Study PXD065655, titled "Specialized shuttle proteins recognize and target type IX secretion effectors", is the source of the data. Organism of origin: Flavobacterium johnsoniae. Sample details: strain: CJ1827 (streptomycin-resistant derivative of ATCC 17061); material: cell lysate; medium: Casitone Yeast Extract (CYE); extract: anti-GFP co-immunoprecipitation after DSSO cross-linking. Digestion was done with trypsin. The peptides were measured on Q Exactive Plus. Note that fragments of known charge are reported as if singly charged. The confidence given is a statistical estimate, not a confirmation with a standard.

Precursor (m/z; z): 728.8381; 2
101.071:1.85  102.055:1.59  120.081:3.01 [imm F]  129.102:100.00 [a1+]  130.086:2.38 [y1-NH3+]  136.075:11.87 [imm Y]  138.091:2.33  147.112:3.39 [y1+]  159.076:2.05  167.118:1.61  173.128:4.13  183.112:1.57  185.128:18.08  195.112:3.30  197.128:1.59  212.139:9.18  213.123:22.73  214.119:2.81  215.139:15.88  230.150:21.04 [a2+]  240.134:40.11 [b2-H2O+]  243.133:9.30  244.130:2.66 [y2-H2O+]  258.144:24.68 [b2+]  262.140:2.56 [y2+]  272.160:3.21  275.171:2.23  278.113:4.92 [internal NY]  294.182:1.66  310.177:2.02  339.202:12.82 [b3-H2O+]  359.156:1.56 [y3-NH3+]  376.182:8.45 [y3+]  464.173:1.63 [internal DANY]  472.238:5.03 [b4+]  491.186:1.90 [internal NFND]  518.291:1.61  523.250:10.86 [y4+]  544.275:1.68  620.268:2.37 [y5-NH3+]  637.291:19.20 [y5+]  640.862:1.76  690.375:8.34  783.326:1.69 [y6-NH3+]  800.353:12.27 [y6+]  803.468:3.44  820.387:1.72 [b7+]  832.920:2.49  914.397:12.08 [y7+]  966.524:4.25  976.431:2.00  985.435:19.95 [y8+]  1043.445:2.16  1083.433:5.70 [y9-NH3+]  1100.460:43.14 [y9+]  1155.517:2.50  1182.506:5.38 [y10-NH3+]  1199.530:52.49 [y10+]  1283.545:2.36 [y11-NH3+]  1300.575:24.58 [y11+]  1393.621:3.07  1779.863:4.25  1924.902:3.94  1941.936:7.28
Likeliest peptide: (cam)-VTVDANYNFNDK
Probability: 85%
Chemical formula: C63H93N17O23
Theoretical neutral mass: 1455.6630 Da
Mass error: -0.9 ppm
Intensity explained: 75%
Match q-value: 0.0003
Precursor neutral mass: 1455.662 Da
Order not fixed by the main ion series: none